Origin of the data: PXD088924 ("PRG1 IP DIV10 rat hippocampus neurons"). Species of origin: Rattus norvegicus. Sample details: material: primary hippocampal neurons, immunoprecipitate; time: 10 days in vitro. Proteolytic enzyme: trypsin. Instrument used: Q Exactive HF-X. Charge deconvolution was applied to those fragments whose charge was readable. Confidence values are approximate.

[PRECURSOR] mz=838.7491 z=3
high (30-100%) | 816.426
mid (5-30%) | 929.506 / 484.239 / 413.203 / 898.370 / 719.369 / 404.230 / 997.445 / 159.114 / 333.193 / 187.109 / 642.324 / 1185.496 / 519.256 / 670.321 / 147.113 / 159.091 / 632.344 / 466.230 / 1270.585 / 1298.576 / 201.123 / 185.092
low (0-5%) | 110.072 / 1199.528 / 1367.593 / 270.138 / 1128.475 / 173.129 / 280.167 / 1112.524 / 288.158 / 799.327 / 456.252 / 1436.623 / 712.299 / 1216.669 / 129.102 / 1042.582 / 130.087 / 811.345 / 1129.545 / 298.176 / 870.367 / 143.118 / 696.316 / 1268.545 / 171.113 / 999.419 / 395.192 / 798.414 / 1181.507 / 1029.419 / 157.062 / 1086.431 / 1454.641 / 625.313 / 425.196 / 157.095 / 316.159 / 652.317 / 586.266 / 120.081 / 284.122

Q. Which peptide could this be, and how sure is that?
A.
1) VSDGDTWHVMGLSSLLPSLDAWK, probability 0.99

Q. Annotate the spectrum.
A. {"816.426": "y7", "929.506": "y8", "484.239": "internal-PSLDA", "413.203": "internal-PSLD", "898.370": "b8", "719.369": "y6", "404.230": "y3", "997.445": "b9", "159.114": "a2", "333.193": "y2", "187.109": "b2", "1185.496": "b11", "519.256": "y4", "670.321": "internal-PSLDAW", "147.113": "y1", "159.091": "Imm-W", "632.344": "y5", "1270.585": "a12", "1298.576": "b12", "201.123": "internal-LS", "185.092": "internal-PS", "110.072": "Imm-H", "1367.593": "b13-H2O", "1128.475": "b10", "173.129": "internal-LS-CO", "280.167": "internal-LPS-H2O", "288.158": "internal-LSS", "456.252": "y8-H2O^2+", "1216.669": "y11", "129.102": "y1-H2O", "1042.582": "y9", "130.087": "y1-NH3", "298.176": "internal-LPS", "143.118": "internal-GL-CO", "171.113": "internal-GL", "798.414": "y7-H2O", "1454.641": "b14-H2O", "425.196": "internal-TWH", "316.159": "y2-NH3", "284.122": "b3-H2O"}

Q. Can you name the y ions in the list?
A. y1, y2, y3, y4, y5, y6, y7, y8, y9 and y11.

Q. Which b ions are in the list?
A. b2, b8, b9, b10, b11 and b12.

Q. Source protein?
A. D-3-phosphoglycerate dehydrogenase (Phgdh, O08651), residues 500 to 522.